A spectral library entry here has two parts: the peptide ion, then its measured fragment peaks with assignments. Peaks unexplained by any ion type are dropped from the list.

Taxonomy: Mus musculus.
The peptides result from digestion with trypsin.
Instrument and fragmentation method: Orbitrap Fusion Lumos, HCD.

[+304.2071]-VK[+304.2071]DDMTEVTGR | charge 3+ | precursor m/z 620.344
158.093	20 <y(1)-17>
175.119	73 <y(1)>
305.214	35 <cleaved tag>
316.162	17 <y(3)-17>
333.189	17 <y(3)>
404.283	26 <b(1)>
432.257	36 <y(4)>
533.821	67 <b(4)(2+)>
590.345	21 <b(5)-18(2+)>
599.341	34 <b(5)(2+)>
640.862	19 <b(6)-18(2+)>
714.390	100 <b(7)(2+)>
728.375	32 <y(10)(2+)>
763.921	30 <b(8)(2+)>
793.389	81 <y(7)>
908.415	76 <y(8)>
Confidence: very high, 99%

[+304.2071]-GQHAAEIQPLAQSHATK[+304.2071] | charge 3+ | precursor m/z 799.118
110.071	22 <imm H>
282.181	9 <PLA internal>
305.214	10 <cleaved tag>
314.181	30 <b(3)(2+)>
349.699	39 <b(4)(2+)>
380.736	14 <y(4)(2+)>
385.218	43 <b(5)(2+)>
449.739	100 <b(6)(2+)>
451.320	27 <y(1)>
490.295	25 <b(2)>
506.282	28 <b(7)(2+)>
514.796	11 <y(7)-18(2+)>
552.369	54 <y(2)>
570.311	43 <b(8)(2+)>
599.359	10 <a(3)>
623.405	57 <y(3)>
627.356	28 <b(3)>
628.869	15 <y(9)(2+)>
629.370	20 <y(9)(2+)+i>
698.392	20 <b(4)>
760.465	23 <y(4)>
769.434	40 <b(5)>
804.955	18 <y(12)-18(2+)>
840.474	10 <y(13)-18(2+)>
847.498	30 <y(5)>
898.472	35 <b(6)>
1011.555	24 <b(7)>
1046.590	14 <y(7)>
1139.616	35 <b(8)>
1256.732	21 <y(9)>
1257.729	24 <y(9)+i>
Confidence: very high, 99%